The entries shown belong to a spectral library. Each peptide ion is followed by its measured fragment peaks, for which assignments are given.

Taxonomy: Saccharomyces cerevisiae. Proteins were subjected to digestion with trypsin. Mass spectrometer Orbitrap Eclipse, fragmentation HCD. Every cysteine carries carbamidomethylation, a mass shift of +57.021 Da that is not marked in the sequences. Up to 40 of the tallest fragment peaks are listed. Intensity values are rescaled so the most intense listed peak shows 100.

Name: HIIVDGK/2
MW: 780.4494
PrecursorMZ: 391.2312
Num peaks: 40
156.101 4
167.091 4
169.096 4
173.128 4
175.118 8
178.133 13
181.640 4
185.164 5
186.123 14 y2-H2O
187.107 9 y2-NH3
199.180 9 internal II-CO
201.123 20
204.134 69 y2
206.128 6
223.155 100 a2
223.180 4
227.174 8 internal II
251.150 67 b2
253.092 5
301.150 8 y3-H2O
315.178 3
319.161 37 y3
329.192 4
345.225 6
346.223 23 b3-H2O
364.234 16 b3
388.218 3
400.217 5 y4-H2O
418.229 19 y4
423.208 4
423.739 8
444.292 5
463.299 7 b4
513.302 4 y5-H2O
514.294 3
531.314 31 y5
578.329 14 b5
581.350 10
635.344 3 b6
644.398 16 y6
Conf.: 99%

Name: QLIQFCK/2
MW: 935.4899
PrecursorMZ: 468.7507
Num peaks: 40
173.128 14
181.635 12
191.117 17
196.144 29
197.128 29
199.180 100
201.123 64
214.154 29 a2
219.112 12
224.139 25 b2-H2O
226.118 30
227.175 21
232.140 67
242.149 21 b2
297.154 11
307.143 40 y2
308.106 13
347.167 17
451.737 16
454.210 55 y3
459.746 68 prec-H2O^2
465.281 25 b4-H2O
476.208 26
480.247 35
515.765 45
521.272 17
564.258 21 y4-H2O
565.244 51 y4-NH3
582.268 41 y4
589.297 93
612.347 15 b5-H2O
695.350 54 y5
699.338 12
700.329 21
707.375 42
717.349 61
822.419 11
902.459 11
959.484 41
1030.525 11
Conf.: 99%

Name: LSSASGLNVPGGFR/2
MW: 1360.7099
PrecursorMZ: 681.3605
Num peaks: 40
171.112 23 internal GL
173.127 14 a2
175.119 9 y1
181.624 9
181.644 14
199.179 9
201.122 15 b2
203.120 10
215.139 9
227.174 8
235.118 12
270.144 16 b3-H2O
533.282 100 y5
572.299 10 y12-H2O^2
591.295 15
632.341 19
632.816 10
663.329 8
746.392 40 y7
776.417 11
829.426 9
849.395 20
859.475 14 y8
904.448 9
905.460 16
916.498 53 y9
948.461 9
1003.527 57 y10
1034.503 11
1035.491 32
1074.557 16 y11
1075.579 9
1090.529 15
1091.525 58
1111.479 11
1126.555 13
1148.575 12
1161.597 18 y12
1190.597 20
1248.637 11 y13
Conf.: 99%

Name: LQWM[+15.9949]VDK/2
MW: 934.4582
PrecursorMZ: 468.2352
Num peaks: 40
159.091 45 Imm-W
170.059 51
175.119 16
181.629 31
195.087 22
197.127 19
219.148 34
225.123 17 b2-NH3
233.164 58
242.149 25 b2
244.165 41
248.160 25
262.138 19 y2
272.171 37
289.132 20
321.643 15
331.196 15
334.122 18
342.156 15
361.206 28 y3
362.206 35
369.177 30
371.182 14
401.213 15
444.279 30
460.239 18
475.735 16
516.238 14
575.265 26 b4
630.322 63 y5-CH4SO
642.280 20
663.309 43
674.334 86 b5
694.322 100 y5
723.401 20
741.358 28
762.379 23
805.356 33 y6-NH3
822.392 25 y6
968.471 14
Conf.: 95%

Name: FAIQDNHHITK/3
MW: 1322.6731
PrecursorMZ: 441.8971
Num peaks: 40
157.133 48
176.034 13
181.644 13
191.117 100 a2
219.112 50 b2
230.148 14 y2-H2O
242.149 15 internal IQ
248.160 66 y2
261.155 24
356.172 30
361.244 18 y3
374.238 28
433.221 13
473.306 14
479.232 19
479.726 13
487.742 42 y8-H2O^2
488.237 80 y8-NH3^2
496.747 37 y8^2
498.301 31 y4
504.195 17 internal DNHH
510.251 13
536.267 14
553.289 57 y9^2
587.348 33
588.807 35 y10^2
615.227 17
617.273 15
632.251 13
635.360 15 y5
711.338 22
712.349 60
720.345 39
728.313 19
745.335 29
749.402 22 y6
816.378 15
864.428 56 y7
975.465 37 y8-NH3
992.485 26 y8
Conf.: 99%